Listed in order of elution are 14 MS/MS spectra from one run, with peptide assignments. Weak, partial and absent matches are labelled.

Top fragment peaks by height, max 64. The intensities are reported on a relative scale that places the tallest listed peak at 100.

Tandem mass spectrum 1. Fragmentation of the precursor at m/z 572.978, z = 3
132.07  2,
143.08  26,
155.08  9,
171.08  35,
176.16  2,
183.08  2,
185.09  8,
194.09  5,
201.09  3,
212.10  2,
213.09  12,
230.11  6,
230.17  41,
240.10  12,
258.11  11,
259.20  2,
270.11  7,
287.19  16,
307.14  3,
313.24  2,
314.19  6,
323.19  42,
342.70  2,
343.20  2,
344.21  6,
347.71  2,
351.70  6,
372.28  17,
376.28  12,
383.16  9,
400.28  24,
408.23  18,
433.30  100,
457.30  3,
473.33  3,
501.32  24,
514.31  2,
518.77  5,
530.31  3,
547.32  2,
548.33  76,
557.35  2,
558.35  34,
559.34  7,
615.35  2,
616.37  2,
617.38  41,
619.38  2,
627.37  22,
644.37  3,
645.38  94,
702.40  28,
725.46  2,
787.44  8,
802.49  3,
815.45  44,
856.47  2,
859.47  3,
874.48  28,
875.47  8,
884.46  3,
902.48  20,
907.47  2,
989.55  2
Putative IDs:
1. [+229.1629]-GLTGSP[+15.9949]GSP[+15.9949]GPDGK[+229.1629] (45%)
2. other (55%)
Assignments: {"376.28": "y1", "433.30": "y2", "548.33": "y3", "323.19": "y4^2", "702.40": "y5", "351.70": "y5^2", "408.23": "y6^2", "287.19": "b1", "400.28": "b2", "501.32": "b3", "558.35": "b4", "645.38": "b5", "815.45": "b7", "902.48": "b8", "530.31": "y3-H2O", "314.19": "y4-H2O^2", "342.70": "y5-H2O^2", "627.37": "b5-H2O", "259.20": "a1", "372.28": "a2", "473.33": "a3", "617.38": "a5", "874.48": "a8", "143.08": "internal P[+15.9949]G-CO", "155.08": "internal GP", "171.08": "internal P[+15.9949]G", "183.08": "internal SP[+15.9949]-H2O", "185.09": "internal PD-CO", "201.09": "internal SP[+15.9949]", "213.09": "internal PD", "240.10": "internal GSP[+15.9949]-H2O", "258.11": "internal GSP[+15.9949]", "270.11": "internal GPD", "383.16": "internal P[+15.9949]GPD", "230.17": "whole tag"}

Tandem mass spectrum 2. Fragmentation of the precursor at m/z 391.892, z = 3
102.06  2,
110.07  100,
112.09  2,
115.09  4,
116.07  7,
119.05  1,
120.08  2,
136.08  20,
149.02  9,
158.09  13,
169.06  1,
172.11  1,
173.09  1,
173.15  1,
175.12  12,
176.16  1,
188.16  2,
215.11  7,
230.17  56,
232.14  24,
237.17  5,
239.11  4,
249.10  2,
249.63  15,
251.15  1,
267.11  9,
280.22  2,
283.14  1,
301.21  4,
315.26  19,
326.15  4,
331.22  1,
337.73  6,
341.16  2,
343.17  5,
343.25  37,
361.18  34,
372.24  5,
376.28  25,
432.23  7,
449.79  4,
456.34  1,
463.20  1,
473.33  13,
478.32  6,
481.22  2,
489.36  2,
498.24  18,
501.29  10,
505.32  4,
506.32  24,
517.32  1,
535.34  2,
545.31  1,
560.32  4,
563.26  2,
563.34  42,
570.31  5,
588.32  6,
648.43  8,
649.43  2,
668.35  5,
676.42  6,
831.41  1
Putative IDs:
1. [+229.1629]-LYGLHEGR (99%)
Mods: a TMT 6/10/11-plex tag on the N-terminus
Chemical formula: C50[13C]4H85N14[15N]O14
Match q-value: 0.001
Peptide ends: one end was not made by the enzyme
Assignments: {"175.12": "y1", "232.14": "y2", "361.18": "y3", "498.24": "y4", "249.63": "y4^2", "668.35": "y6", "831.41": "y7", "343.25": "b1", "506.32": "b2", "563.34": "b3", "676.42": "b4", "158.09": "y1-NH3", "215.11": "y2-NH3", "343.17": "y3-H2O", "481.22": "y4-NH3", "315.26": "a1", "478.32": "a2", "535.34": "a3", "648.43": "a4", "239.11": "internal HE-CO", "249.10": "internal HE-H2O", "251.15": "internal LH", "267.11": "internal HE", "102.06": "E immonium", "110.07": "H immonium", "112.09": "R-NH3 immonium", "136.08": "Y immonium", "230.17": "whole tag"}

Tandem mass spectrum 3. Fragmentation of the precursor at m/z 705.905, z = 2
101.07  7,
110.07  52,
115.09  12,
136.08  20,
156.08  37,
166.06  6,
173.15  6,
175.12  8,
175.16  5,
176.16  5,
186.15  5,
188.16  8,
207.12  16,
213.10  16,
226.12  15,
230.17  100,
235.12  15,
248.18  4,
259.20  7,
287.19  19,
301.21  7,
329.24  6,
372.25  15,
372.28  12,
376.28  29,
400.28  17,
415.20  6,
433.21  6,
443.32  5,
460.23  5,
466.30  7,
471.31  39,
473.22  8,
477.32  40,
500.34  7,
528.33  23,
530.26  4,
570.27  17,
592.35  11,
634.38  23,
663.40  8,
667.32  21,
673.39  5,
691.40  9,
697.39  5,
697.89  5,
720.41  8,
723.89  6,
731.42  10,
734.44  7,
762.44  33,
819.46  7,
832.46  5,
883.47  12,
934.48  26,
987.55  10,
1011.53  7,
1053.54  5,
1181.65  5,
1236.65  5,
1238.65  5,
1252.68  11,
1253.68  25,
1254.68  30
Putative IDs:
1. [+229.1629]-GLQYQDTK[+229.1629] (99%)
Mods: a TMT 6/10/11-plex tag on the N-terminus and a TMT 6/10/11-plex tag on K8
Chemical formula: C57[13C]8H105N13[15N]2O19
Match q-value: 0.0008
Peptide ends: one end was not made by the enzyme
Assignments: {"376.28": "y1", "477.32": "y2", "592.35": "y3", "720.41": "y4", "883.47": "y5", "1011.53": "y6", "287.19": "b1", "400.28": "b2", "528.33": "b3", "691.40": "b4", "819.46": "b5", "934.48": "b6", "673.39": "b4-H2O", "259.20": "a1", "372.28": "a2", "500.34": "a3", "663.40": "a4", "697.39": "parent-NH3^2", "101.07": "Q immonium", "136.08": "Y immonium", "230.17": "whole tag", "697.89": "parent-NH3^2 M+1"}

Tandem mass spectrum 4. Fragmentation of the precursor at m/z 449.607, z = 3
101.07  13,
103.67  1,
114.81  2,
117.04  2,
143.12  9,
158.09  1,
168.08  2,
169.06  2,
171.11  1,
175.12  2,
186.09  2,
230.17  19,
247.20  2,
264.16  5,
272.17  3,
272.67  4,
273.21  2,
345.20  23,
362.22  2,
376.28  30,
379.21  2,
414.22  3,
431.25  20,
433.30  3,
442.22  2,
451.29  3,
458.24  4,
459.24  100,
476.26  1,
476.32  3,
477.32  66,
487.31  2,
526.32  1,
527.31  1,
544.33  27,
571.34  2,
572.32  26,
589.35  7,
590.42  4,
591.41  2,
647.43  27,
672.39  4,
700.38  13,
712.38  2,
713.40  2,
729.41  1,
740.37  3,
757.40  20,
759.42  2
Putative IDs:
1. [+229.1629]-DNIQGITK[+229.1629] (99%)
Mods: a TMT 6/10/11-plex tag on the N-terminus and a TMT 6/10/11-plex tag on K8
Chemical formula: C53[13C]8H105N13[15N]2O18
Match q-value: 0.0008
Assignments: {"376.28": "y1", "477.32": "y2", "647.43": "y4", "345.20": "b1", "459.24": "b2", "572.32": "b3", "700.38": "b4", "757.40": "b5", "442.22": "b2-NH3", "431.25": "a2", "544.33": "a3", "672.39": "a4", "729.41": "a5", "143.12": "internal GI-CO", "158.09": "internal QG-CO", "171.11": "internal GI", "186.09": "internal QG", "101.07": "Q immonium", "230.17": "whole tag"}

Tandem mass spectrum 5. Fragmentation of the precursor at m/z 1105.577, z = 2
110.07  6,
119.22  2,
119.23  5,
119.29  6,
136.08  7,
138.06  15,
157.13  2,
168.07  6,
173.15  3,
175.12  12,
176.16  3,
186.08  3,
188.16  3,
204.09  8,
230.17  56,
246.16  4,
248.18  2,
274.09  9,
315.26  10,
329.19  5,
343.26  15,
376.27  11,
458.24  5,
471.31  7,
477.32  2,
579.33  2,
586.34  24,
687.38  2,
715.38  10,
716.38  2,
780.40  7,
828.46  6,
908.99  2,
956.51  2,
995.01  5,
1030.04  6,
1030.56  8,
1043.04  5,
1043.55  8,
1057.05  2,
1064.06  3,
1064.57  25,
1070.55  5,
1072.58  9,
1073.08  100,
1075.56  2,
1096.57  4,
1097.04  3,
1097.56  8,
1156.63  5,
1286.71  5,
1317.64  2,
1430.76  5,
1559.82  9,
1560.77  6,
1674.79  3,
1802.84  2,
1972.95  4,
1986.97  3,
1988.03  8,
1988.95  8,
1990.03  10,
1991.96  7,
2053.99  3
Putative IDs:
1. [+229.1629]-LQDEIQNMK[+229.1629]EEM[+15.9949]AR via the M+1 peak (80%)
2. [+229.1629]-LQDEIQNM[+15.9949]K[+229.1629]EEMAR via the M+1 peak (20%)
Assignments for the first candidate: {"175.12": "y1", "246.16": "y2", "343.26": "b1", "471.31": "b2", "586.34": "b3", "715.38": "b4", "828.46": "b5", "1070.55": "b7", "908.99": "b11^2", "329.19": "y3-CH4SO", "458.24": "y4-CH4SO", "1430.76": "y10-CH4SO", "315.26": "a1", "687.38": "a4", "1073.08": "parent-CH4SO^2", "1096.57": "parent-NH3^2", "230.17": "whole tag"}

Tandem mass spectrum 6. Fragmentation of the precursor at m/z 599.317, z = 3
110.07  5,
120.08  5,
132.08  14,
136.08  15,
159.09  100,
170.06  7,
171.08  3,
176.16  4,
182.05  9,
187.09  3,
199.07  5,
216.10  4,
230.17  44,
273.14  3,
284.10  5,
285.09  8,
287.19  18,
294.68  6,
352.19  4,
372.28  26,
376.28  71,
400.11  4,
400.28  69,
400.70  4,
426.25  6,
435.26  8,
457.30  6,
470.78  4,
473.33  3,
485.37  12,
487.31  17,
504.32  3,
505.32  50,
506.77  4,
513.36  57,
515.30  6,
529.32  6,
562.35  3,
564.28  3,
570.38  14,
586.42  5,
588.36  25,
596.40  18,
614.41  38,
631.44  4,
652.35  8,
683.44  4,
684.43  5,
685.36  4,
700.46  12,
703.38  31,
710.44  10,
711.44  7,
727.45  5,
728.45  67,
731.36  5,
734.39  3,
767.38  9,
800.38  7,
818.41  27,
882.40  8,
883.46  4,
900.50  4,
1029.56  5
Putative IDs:
1. [+229.1629]-GIITNWDDM[+15.9949]EK[+229.1629] (99%)
Mods: a TMT 6/10/11-plex tag on the N-terminus, oxidation on M9 and a TMT 6/10/11-plex tag on K11
Chemical formula: C73[13C]8H128N16[15N]2O25S
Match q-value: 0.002
Peptide ends: one end was not made by the enzyme
Assignments: {"376.28": "y1", "505.32": "y2", "652.35": "y3", "767.38": "y4", "882.40": "y5", "287.19": "b1", "400.28": "b2", "513.36": "b3", "614.41": "b4", "728.45": "b5", "1029.56": "b7", "487.31": "y2-H2O", "588.36": "y3-CH4SO", "703.38": "y4-CH4SO", "818.41": "y5-CH4SO", "596.40": "b4-H2O", "710.44": "b5-H2O", "372.28": "a2", "485.37": "a3", "586.42": "a4", "700.46": "a5", "216.10": "internal TN", "159.09": "W immonium", "230.17": "whole tag"}

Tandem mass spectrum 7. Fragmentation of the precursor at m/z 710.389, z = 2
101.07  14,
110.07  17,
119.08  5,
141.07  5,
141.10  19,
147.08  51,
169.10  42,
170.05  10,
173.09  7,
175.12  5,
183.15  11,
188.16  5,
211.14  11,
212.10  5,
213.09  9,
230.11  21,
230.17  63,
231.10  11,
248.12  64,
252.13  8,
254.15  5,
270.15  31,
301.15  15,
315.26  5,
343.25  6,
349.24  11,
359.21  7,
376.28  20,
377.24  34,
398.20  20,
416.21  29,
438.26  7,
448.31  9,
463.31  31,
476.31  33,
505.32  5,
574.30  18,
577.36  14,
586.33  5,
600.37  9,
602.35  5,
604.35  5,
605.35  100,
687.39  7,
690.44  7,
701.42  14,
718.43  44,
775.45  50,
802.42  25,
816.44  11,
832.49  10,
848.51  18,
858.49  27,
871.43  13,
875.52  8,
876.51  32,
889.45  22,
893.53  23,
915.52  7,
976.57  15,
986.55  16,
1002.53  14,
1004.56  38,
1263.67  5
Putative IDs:
1. [+229.1629]-FVELGTQPATQ (99%)
Mods: a TMT 6/10/11-plex tag on the N-terminus
Chemical formula: C61[13C]4H103N14[15N]O20
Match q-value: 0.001
Peptide ends: one end was not made by the enzyme
Assignments: {"147.08": "y1", "248.12": "y2", "416.21": "y4", "377.24": "b1", "476.31": "b2", "605.35": "b3", "718.43": "b4", "775.45": "b5", "876.51": "b6", "1004.56": "b7", "230.11": "y2-H2O", "231.10": "y2-NH3", "301.15": "y3-H2O", "398.20": "y4-H2O", "858.49": "b6-H2O", "986.55": "b7-H2O", "349.24": "a1", "448.31": "a2", "577.36": "a3", "690.44": "a4", "848.51": "a6", "976.57": "a7", "141.10": "internal PA-CO", "169.10": "internal PA", "173.09": "internal AT", "252.13": "internal PAT-H2O", "270.15": "internal PAT", "101.07": "Q immonium", "230.17": "whole tag"}

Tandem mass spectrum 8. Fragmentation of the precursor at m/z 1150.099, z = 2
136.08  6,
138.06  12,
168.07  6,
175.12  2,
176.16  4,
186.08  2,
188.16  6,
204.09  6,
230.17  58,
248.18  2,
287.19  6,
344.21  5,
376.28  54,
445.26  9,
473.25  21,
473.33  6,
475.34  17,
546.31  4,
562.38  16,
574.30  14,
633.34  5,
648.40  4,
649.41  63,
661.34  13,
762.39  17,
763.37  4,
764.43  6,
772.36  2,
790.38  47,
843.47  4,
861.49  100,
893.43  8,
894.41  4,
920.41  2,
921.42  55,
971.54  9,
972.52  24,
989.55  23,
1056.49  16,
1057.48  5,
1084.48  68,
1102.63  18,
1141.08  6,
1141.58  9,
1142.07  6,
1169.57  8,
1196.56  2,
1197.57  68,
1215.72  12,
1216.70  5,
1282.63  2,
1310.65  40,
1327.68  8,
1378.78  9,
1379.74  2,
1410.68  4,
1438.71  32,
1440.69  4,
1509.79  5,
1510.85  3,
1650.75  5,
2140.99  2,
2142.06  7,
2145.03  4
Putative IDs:
1. [+229.1629]-GGETSEMYLIQPDSSVK[+229.1629] (99%)
Mods: a TMT 6/10/11-plex tag on the N-terminus and a TMT 6/10/11-plex tag on K17
Chemical formula: C94[13C]8H165N21[15N]2O34S
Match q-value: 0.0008
Assignments: {"376.28": "y1", "475.34": "y2", "562.38": "y3", "649.41": "y4", "764.43": "y5", "861.49": "y6", "989.55": "y7", "1102.63": "y8", "1215.72": "y9", "1378.78": "y10", "287.19": "b1", "344.21": "b2", "473.25": "b3", "574.30": "b4", "661.34": "b5", "790.38": "b6", "921.42": "b7", "1084.48": "b8", "1197.57": "b9", "1310.65": "b10", "1438.71": "b11", "843.47": "y6-H2O", "971.54": "y7-H2O", "972.52": "y7-NH3", "445.26": "a3", "546.31": "a4", "762.39": "a6", "893.43": "a7", "1056.49": "a8", "1169.57": "a9", "1141.58": "parent-NH3^2", "136.08": "Y immonium", "230.17": "whole tag"}

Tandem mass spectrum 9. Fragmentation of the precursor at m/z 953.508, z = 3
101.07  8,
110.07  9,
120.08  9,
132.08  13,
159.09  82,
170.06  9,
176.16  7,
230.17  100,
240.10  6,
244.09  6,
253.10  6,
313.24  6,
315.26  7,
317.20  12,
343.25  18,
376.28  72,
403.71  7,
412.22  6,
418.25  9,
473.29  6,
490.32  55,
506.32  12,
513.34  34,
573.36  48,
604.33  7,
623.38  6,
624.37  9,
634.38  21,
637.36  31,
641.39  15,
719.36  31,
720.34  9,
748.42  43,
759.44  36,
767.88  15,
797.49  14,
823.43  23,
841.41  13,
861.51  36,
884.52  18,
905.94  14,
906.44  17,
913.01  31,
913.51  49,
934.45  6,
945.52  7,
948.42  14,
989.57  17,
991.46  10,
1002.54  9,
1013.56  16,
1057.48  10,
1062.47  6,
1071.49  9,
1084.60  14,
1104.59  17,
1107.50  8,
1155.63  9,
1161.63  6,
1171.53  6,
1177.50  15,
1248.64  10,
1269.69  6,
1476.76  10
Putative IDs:
1. [+229.1629]-IYQNIQDGSLDLNAAESGVQHK[+229.1629] (99%)
Mods: a TMT 6/10/11-plex tag on the N-terminus and a TMT 6/10/11-plex tag on K22
Chemical formula: C118[13C]8H202N32[15N]2O41
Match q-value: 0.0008
Assignments: {"376.28": "y1", "513.34": "y2", "641.39": "y3", "797.49": "y5", "884.52": "y6", "1013.56": "y7", "1084.60": "y8", "1155.63": "y9", "1269.69": "y10", "343.25": "b1", "506.32": "b2", "634.38": "b3", "748.42": "b4", "861.51": "b5", "989.57": "b6", "1104.59": "b7", "1248.64": "b9", "1476.76": "b11", "623.38": "y3-H2O", "624.37": "y3-NH3", "315.26": "a1", "101.07": "Q immonium", "110.07": "H immonium", "230.17": "whole tag"}

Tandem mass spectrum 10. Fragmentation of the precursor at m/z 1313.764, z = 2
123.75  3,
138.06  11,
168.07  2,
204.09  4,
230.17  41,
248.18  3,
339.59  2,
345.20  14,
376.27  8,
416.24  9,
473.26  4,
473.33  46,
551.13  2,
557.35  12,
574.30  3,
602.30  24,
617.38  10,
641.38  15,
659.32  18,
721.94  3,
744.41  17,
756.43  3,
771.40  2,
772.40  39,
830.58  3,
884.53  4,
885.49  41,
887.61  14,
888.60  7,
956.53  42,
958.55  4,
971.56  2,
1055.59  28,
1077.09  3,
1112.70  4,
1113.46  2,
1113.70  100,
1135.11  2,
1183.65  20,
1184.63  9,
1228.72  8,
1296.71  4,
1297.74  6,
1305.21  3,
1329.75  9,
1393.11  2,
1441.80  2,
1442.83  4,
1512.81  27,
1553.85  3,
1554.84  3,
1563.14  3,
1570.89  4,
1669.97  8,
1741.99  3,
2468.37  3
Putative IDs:
1. [+229.1629]-DAGEGLLAVQITDPEGK[+229.1629]PK[+229.1629] via the M+1 peak (99%)
Mods: a TMT 6/10/11-plex tag on the N-terminus, a TMT 6/10/11-plex tag on K17 and a TMT 6/10/11-plex tag on K19
Chemical formula: C108[13C]12H200N25[15N]3O36
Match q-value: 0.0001
Assignments: {"376.27": "y1", "473.33": "y2", "830.58": "y3", "887.61": "y4", "1113.70": "y6", "1228.72": "y7", "721.94": "y9^2", "1669.97": "y11", "345.20": "b1", "416.24": "b2", "473.26": "b3", "602.30": "b4", "659.32": "b5", "772.40": "b6", "885.49": "b7", "956.53": "b8", "1055.59": "b9", "1183.65": "b10", "1512.81": "b13", "1077.09": "b17^2", "574.30": "a4", "744.41": "a6", "641.38": "internal PEGK[+229.1629]", "230.17": "whole tag"}

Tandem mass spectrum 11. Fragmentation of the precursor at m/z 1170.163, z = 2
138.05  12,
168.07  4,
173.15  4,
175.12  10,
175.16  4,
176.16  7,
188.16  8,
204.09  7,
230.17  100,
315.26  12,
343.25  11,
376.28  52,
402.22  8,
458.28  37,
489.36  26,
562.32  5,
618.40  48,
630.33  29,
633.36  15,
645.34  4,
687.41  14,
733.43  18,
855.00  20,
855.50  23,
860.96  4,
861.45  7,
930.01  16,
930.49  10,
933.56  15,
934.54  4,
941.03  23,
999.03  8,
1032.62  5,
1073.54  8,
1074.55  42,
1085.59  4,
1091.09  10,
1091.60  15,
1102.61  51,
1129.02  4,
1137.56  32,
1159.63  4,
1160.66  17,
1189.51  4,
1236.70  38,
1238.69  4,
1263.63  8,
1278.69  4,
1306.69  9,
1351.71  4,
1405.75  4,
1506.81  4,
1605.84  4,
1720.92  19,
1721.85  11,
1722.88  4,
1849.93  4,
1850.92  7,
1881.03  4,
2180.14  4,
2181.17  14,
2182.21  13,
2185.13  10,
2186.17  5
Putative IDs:
1. [+229.1629]-IDGDK[+229.1629]DGFVTVDELK[+229.1629] via the M+1 peak (99%)
Mods: a TMT 6/10/11-plex tag on the N-terminus, a TMT 6/10/11-plex tag on K5 and a TMT 6/10/11-plex tag on K15
Chemical formula: C96[13C]12H175N20[15N]3O33
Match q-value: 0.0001
Assignments: {"376.28": "y1", "489.36": "y2", "618.40": "y3", "733.43": "y4", "933.56": "y6", "1032.62": "y7", "1236.70": "y9", "1351.71": "y10", "855.00": "y11^2", "1881.03": "y13", "941.03": "y13^2", "343.25": "b1", "458.28": "b2", "630.33": "b4", "1102.61": "b6", "1159.63": "b7", "1306.69": "b8", "1405.75": "b9", "1506.81": "b10", "1720.92": "b12", "860.96": "b12^2", "1849.93": "b13", "1085.59": "b6-NH3", "645.34": "b8-NH3^2", "315.26": "a1", "1160.66": "parent-H2O^2", "230.17": "whole tag", "855.50": "y11^2 M+1", "861.45": "b12^2 M+1", "1850.92": "b13 M+1"}

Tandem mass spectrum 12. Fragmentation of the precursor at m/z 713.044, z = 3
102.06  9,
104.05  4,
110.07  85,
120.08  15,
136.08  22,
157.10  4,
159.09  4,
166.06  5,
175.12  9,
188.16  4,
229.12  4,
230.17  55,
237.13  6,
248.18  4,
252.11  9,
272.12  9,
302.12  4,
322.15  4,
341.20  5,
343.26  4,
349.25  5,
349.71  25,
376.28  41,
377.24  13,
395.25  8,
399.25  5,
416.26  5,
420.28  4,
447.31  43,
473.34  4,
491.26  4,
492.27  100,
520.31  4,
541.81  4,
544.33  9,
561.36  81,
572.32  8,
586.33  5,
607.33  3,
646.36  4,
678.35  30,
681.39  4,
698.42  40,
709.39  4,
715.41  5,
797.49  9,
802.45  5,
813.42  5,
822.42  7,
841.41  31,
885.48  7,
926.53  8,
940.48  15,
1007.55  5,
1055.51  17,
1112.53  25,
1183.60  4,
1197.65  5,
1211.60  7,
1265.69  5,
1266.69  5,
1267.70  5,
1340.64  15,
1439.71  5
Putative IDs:
1. [+229.1629]-FN[+0.9840]WYVDGVEVHNAK[+229.1629] (99%)
Mods: a TMT 6/10/11-plex tag on the N-terminus, deamidation on N2 and a TMT 6/10/11-plex tag on K14
Chemical formula: C94[13C]8H147N21[15N]2O27
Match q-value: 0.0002
Assignments: {"376.28": "y1", "447.31": "y2", "561.36": "y3", "698.42": "y4", "349.71": "y4^2", "797.49": "y5", "399.25": "y5^2", "926.53": "y6", "541.81": "y8^2", "1197.65": "y9", "377.24": "b1", "492.27": "b2", "678.35": "b3", "841.41": "b4", "940.48": "b5", "1055.51": "b6", "1112.53": "b7", "1211.60": "b8", "1340.64": "b9", "1439.71": "b10", "544.33": "y3-NH3", "681.39": "y4-NH3", "341.20": "y4-NH3^2", "349.25": "a1", "813.42": "a4", "1183.60": "a8", "157.10": "internal GV", "229.12": "internal VE", "237.13": "internal VH", "252.11": "internal HN", "272.12": "internal VDG", "302.12": "internal N[+0.9840]W", "102.06": "E immonium", "110.07": "H immonium", "120.08": "F immonium", "136.08": "Y immonium", "159.09": "W immonium", "230.17": "whole tag"}

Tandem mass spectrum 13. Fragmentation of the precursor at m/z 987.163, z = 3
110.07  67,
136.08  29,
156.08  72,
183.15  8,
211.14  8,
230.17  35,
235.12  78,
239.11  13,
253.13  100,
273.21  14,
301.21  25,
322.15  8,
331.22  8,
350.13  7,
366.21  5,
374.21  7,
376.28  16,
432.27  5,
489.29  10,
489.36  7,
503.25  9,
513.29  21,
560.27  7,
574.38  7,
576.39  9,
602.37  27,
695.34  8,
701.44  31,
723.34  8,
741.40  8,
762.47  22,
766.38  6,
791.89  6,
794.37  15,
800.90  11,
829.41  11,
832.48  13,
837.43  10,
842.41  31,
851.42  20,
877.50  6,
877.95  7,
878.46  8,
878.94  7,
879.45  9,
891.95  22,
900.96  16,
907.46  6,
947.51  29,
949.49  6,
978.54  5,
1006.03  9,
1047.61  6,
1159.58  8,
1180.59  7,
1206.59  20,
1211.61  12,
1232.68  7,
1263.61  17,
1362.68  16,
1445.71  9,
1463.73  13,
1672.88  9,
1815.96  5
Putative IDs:
1. [+229.1629]-TTGIVMDSGDGVTHTVPIYEGYALPH (99%)
Mods: a TMT 6/10/11-plex tag on the N-terminus
Chemical formula: C129[13C]4H204N31[15N]O42S
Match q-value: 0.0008
Peptide ends: one end was not made by the enzyme
Assignments: {"156.08": "y1", "253.13": "y2", "366.21": "y3", "1159.58": "y10", "331.22": "b1", "432.27": "b2", "489.29": "b3", "602.37": "b4", "701.44": "b5", "832.48": "b6", "947.51": "b7", "1206.59": "b10", "1263.61": "b11", "1362.68": "b12", "1463.73": "b13", "800.90": "b14^2", "851.42": "b15^2", "900.96": "b16^2", "1006.03": "b18^2", "1180.59": "b21^2", "235.12": "y2-H2O", "1445.71": "b13-H2O", "791.89": "b14-H2O^2", "842.41": "b15-H2O^2", "891.95": "b16-H2O^2", "574.38": "a4", "183.15": "internal PI-CO", "211.14": "internal PI", "239.11": "internal TH", "350.13": "internal YEG", "374.21": "internal PIY", "503.25": "internal PIYE", "560.27": "internal PIYEG", "723.34": "internal PIYEGY", "110.07": "H immonium", "136.08": "Y immonium", "230.17": "whole tag"}

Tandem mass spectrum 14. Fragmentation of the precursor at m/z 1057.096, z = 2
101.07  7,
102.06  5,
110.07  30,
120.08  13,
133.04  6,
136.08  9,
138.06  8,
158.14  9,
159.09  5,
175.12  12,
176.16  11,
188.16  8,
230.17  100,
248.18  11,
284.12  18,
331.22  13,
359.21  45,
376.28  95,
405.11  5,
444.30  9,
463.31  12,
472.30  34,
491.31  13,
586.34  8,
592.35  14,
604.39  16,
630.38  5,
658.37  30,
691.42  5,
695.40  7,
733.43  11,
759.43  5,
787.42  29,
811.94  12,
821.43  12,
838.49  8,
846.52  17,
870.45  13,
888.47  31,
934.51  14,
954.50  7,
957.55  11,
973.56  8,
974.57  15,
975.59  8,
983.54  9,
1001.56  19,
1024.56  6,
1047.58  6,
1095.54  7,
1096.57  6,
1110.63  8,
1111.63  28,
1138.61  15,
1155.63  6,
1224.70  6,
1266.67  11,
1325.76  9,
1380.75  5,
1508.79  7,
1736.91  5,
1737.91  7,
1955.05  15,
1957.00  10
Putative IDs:
1. [+229.1629]-ELWETLHQLEIDK[+229.1629] via the M+1 peak (99%)
Mods: a TMT 6/10/11-plex tag on the N-terminus and a TMT 6/10/11-plex tag on K13
Chemical formula: C91[13C]8H156N20[15N]2O28
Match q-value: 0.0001
Assignments: {"376.28": "y1", "491.31": "y2", "604.39": "y3", "733.43": "y4", "846.52": "y5", "974.57": "y6", "1111.63": "y7", "1224.70": "y8", "1325.76": "y9", "359.21": "b1", "472.30": "b2", "658.37": "b3", "787.42": "b4", "888.47": "b5", "1001.56": "b6", "1138.61": "b7", "1266.67": "b8", "1508.79": "b10", "1736.91": "b12", "957.55": "y6-NH3", "811.94": "y11-H2O^2", "870.45": "b5-H2O", "983.54": "b6-H2O", "331.22": "a1", "444.30": "a2", "630.38": "a3", "973.56": "a6", "1047.58": "parent-H2O^2", "101.07": "Q immonium", "102.06": "E immonium", "110.07": "H immonium", "159.09": "W immonium", "230.17": "whole tag", "1737.91": "b12 M+1"}

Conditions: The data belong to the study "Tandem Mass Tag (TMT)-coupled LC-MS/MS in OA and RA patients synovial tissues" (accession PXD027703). Sampled organism(s): Homo sapiens. Quantitative proteomics comparing synovial tissue from rheumatoid arthritis and osteoarthritis patients undergoing joint replacement. Patient samples were pooled into three groups per disease, TMT-labelled, combined into one multiplex and fractionated by high pH reversed phase; each run is one fraction of the mixed sample. Recorded for this sample: run type: fraction series; material: synovial tissue; mixed groups: rheumatoid arthritis pools and osteoarthritis pools; extract: high pH reversed-phase peptide fraction. Proteolysis was carried out with trypsin. Spectra were recorded on Q Exactive using HCD fragmentation.